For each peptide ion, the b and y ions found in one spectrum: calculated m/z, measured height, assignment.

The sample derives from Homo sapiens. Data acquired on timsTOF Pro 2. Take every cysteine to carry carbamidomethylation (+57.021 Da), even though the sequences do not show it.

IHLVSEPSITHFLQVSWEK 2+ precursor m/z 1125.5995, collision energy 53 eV
364.234|65 <b3>,
463.303|86 <b4>,
549.267|57 <y4>,
550.335|88 <b5>,
648.335|65 <y5>,
679.377|40 <b6>,
776.394|63 <y6>,
1036.546|100 <y8>,
1173.605|74 <y9>,
1274.653|20 <y10>,
1474.769|46 <y12>,
1701.932|18 <b15>

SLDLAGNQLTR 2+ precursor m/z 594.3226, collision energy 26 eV
201.123|90 <b2>,
316.150|51 <b3>,
429.234|100 <b4>,
500.271|88 <b5>,
671.336|43 <b7>,
688.374|83 <y6>,
759.411|87 <y7>,
872.495|52 <y8>,
912.479|60 <b9>,
987.522|46 <y9>,
1013.526|53 <b10>

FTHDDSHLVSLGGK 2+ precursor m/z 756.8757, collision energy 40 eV
261.156|30 <y3>,
374.240|36 <y4>,
386.182|30 <b3>,
461.272|84 <y5>,
501.209|46 <b4>,
560.340|100 <y6>,
616.236|55 <b5>,
673.424|46 <y7>,
703.268|33 <b6>,
840.327|35 <b7>,
897.515|21 <y9>,
953.411|38 <b8>,
1012.542|47 <y10>,
1052.480|4 <b9>,
1127.569|31 <y11>,
1139.512|43 <b10>,
1264.628|13 <y12>,
1366.639|35 <b13>

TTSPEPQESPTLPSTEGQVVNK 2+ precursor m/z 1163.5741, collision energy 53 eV
360.224|92 <y3>,
773.415|54 <y7>,
1058.548|55 <y10>,
1155.516|83 <b11>,
1171.632|47 <y11>,
1268.600|58 <b12>,
1456.764|100 <y14>